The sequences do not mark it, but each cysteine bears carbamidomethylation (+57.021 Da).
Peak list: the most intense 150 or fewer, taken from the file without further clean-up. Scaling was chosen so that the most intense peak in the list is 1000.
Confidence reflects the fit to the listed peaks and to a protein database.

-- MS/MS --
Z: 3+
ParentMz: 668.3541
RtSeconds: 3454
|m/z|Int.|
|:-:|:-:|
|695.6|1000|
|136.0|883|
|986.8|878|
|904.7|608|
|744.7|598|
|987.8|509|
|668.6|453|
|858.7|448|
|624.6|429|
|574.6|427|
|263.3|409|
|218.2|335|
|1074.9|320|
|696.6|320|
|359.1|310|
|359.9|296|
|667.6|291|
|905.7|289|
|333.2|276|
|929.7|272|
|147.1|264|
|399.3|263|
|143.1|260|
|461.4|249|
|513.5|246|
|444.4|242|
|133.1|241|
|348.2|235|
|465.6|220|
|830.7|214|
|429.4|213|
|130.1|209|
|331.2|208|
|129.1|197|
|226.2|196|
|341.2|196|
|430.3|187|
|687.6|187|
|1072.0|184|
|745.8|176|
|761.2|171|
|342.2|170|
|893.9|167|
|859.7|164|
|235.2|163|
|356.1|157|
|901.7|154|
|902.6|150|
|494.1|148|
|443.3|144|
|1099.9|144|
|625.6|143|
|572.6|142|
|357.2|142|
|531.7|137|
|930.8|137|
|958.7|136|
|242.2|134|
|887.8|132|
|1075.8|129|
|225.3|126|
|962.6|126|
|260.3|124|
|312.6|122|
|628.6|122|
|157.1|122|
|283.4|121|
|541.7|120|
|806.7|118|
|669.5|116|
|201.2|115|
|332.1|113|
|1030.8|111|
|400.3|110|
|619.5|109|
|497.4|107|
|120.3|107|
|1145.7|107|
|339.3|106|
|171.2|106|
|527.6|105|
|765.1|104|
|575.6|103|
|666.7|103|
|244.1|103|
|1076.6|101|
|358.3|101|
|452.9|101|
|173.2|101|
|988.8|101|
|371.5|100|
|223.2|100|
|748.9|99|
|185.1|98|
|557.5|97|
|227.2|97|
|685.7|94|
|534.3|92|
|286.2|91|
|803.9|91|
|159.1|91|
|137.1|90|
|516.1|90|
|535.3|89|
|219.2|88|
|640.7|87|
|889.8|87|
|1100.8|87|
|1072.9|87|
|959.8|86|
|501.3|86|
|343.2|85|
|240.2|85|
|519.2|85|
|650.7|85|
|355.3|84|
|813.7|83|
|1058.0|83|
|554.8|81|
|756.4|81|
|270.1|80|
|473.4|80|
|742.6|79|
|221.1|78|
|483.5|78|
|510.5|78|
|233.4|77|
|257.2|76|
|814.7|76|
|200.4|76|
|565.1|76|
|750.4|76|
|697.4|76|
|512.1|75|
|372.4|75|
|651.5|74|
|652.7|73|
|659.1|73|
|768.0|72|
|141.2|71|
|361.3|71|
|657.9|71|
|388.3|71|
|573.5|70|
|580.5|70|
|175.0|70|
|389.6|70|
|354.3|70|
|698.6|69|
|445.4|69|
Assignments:
ion	m/z
y2 +AK	218.2
y3 +D	333.2
y4 +Q	461.4
y5 +L	574.6
y6 +L	687.6
y7 +G	744.7
y8 +C	904.7
y10 +GI	1074.9
y11 +A	1145.7
b3 +RLE	399.3
b5 +PQ	624.6
b6 +A	695.6
b7 +Y	858.7
b8 +A	929.7
b9 +G	986.8
b9^2+	494.1
b10 +I	1099.9
b12^2+ +CG	659.1
b16^2+	893.9
y5 13C	575.6
b5 13C	625.6
b6 13C	696.6
y7 13C	745.8
b7 13C	859.7
y8 13C	905.7
b8 13C	930.8
b9 13C	987.8
y10 13C	1075.8
b10 13C	1100.8
Plausible peptides:
* RLEPQAYAGICGLLQDAK, probability 99%
Mods: only the fixed ones; Formula: C87H143N25O27S; Calculated monoisotopic mass: 2002.0306 Da; Error: +4.9 ppm; Share of listed intensity explained: 36%; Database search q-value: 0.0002

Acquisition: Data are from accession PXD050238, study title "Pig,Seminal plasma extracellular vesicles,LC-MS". Sample source (organism): Sus scrofa domesticus. Sample conditions: strain: Yorkshire; material: seminal plasma extracellular vesicles; extract: ultracentrifugation-isolated vesicles, urea lysis, FASP trypsin digest. The peptides come from proteins digested with trypsin. The instrument in this experiment was Orbitrap Fusion; ions were fragmented by HCD. Fragment tolerance: 0.5 m/z.